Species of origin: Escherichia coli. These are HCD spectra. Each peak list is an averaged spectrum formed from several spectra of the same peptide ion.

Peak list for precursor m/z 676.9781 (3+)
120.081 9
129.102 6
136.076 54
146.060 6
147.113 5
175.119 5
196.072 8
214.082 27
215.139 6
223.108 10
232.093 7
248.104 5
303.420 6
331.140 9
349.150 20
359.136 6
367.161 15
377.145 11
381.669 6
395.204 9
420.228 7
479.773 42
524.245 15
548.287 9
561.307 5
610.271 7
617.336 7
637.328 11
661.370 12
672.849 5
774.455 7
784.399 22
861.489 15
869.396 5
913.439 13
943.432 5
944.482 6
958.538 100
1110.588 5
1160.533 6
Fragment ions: 120.081 [imm F] | 136.076 [imm Y] | 175.119 [y1] | 359.136 [GW[Trp->Kynurenin]E-H2O internal] | 377.145 [GW[Trp->Kynurenin]E internal] | 395.204 [y3] | 524.245 [y4] | 610.271 [b5] | 637.328 [y5] | 784.399 [y6] | 913.439 [y7] | 1160.533 [y9]
Peptide call: HGTWQTSAGW[Trp->Kynurenin]EFIEGYR (confident)
Calculated mass: 2027.9126 Da | Matched intensity: 31%